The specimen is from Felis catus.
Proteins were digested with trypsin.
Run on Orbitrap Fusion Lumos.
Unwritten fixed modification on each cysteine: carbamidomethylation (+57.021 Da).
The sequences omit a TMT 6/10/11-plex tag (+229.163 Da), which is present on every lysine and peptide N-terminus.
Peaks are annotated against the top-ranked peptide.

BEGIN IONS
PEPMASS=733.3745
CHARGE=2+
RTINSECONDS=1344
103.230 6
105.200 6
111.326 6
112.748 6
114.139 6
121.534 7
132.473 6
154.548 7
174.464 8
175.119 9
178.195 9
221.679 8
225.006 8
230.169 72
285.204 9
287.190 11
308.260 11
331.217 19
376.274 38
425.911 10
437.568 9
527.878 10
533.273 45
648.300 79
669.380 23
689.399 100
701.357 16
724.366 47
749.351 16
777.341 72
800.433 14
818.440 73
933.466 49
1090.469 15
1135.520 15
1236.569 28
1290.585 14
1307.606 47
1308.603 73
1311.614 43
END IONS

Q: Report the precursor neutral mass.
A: The expression (m/z − 1.00728) × 2 evaluates to 1464.734 Da.

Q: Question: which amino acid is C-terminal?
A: Lysine [K].

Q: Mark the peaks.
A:
- y1 +K, 376.274
- y4 +PSE, 689.399
- y5 +E, 818.440
- y6 +D, 933.466
- y8 +SD, 1135.520
- b1 +T, 331.217
- b3 +SD, 533.273
- b4 +D, 648.300
- b5 +E, 777.341
- b8 +PSE, 1090.469
- y5-H2O, 800.433
- a5, 749.351
- prec-H2O++, 724.366
- intact tag, 230.169

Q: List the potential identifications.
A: {"TSDDEPSEK": "near certain"}